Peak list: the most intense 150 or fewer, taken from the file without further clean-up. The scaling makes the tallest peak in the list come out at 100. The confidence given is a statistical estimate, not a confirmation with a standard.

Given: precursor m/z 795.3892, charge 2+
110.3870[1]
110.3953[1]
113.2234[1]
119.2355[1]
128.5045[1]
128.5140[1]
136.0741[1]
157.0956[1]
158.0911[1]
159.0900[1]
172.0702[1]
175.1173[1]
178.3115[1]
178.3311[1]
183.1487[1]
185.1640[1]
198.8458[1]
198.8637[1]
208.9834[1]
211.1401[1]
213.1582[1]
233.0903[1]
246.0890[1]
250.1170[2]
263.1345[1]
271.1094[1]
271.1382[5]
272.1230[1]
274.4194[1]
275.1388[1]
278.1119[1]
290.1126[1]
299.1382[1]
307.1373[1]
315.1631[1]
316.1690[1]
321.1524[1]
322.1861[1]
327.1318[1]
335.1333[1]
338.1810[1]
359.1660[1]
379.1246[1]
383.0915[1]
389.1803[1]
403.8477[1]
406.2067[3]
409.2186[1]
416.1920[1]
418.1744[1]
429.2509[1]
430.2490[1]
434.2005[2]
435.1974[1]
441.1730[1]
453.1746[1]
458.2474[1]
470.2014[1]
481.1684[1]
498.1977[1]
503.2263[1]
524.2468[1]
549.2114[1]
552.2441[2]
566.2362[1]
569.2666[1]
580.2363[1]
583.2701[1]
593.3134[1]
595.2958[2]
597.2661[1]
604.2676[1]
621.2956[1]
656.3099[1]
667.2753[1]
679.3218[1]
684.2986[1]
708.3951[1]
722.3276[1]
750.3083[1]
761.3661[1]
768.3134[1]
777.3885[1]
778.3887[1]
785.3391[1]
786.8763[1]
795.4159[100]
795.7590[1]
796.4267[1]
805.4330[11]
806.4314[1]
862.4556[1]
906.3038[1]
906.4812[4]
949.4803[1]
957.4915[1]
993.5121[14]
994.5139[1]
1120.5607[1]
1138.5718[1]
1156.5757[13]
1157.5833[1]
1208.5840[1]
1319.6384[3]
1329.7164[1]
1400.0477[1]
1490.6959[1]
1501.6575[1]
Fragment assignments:
175.1173	y1 +R
322.1861	y2 +F
409.2186	y3 +S
595.2958	y4 +W
805.4330	y6 +PI
906.4812	y7 +T
993.5121	y8 +S
1156.5757	y9 +Y
1319.6384	y10 +Y
1490.6959	y12 +GN
157.0956	b2 +VG
271.1382	b3 +N
434.2005	b4 +Y
597.2661	b5 +Y
684.2986	b6 +S
785.3391	b7 +T
158.0911	y1-NH3
1138.5718	y9-H2O
416.1920	b4-H2O
580.2363	b5-NH3
667.2753	b6-NH3
768.3134	b7-NH3
406.2067	a4
569.2666	a5
786.8763	parent-NH3^2+
172.0702	int. GN
250.1170	int. NY-CO
278.1119	int. NY
299.1382	int. YY-CO
327.1318	int. YY
335.1333	int. GNY
441.1730	int. NYY
498.1977	int. GNYY
136.0741	immonium Y
159.0900	immonium W
806.4314	y6 isotope
994.5139	y8 isotope
1157.5833	y9 isotope
Best hit: VGNYYSTPIWSFR
Posterior probability: 99%
Other possibilities: none
Precursor error: -2.3 ppm
Measured neutral mass: 1588.764 Da
Order taken from the database: P8-I9

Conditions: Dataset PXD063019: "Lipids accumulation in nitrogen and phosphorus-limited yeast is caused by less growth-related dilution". Organisms in this study: Yarrowia lipolytica and Rhodotorula toruloides. Recorded for this sample: strain: IFO0880; material: cells; method: label-free data-dependent acquisition, Orbitrap Fusion Lumos. Enzyme: trypsin. Fragmentation = HCD.